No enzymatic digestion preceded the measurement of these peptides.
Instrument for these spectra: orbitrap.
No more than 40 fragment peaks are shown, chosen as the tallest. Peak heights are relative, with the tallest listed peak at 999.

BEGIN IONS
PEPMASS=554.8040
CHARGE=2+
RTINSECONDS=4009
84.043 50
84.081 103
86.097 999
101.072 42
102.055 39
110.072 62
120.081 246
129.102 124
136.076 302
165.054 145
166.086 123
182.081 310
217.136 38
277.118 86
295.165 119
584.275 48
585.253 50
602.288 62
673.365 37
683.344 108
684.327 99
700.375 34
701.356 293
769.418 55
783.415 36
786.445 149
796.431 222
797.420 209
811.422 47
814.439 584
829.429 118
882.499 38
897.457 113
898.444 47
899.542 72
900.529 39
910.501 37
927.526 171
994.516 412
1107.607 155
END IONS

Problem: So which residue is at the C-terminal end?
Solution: The residue is tyrosine (Y).

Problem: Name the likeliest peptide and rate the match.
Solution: QTTRDVLLY (confidence 0.99)

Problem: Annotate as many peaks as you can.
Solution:
182.081 → y1+
295.165 → y2+
602.288 → b5+
701.356 → b6+
814.439 → b7+
927.526 → b8+
584.275 → b5-H2O+
683.344 → b6-H2O+
684.327 → b6-NH3+
796.431 → b7-H2O+
797.420 → b7-NH3+
910.501 → b8-NH3+
101.072 → a1+
673.365 → a6+
786.445 → a7+
84.043 → Q-NH3 immonium
86.097 → L/I immonium
136.076 → Y immonium

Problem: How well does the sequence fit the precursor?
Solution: Theoretical m/z 554.8035; mass error +0.9 ppm.

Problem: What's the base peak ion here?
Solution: Peak at m/z 86.097, assigned L/I immonium: the immonium ion of leucine or isoleucine.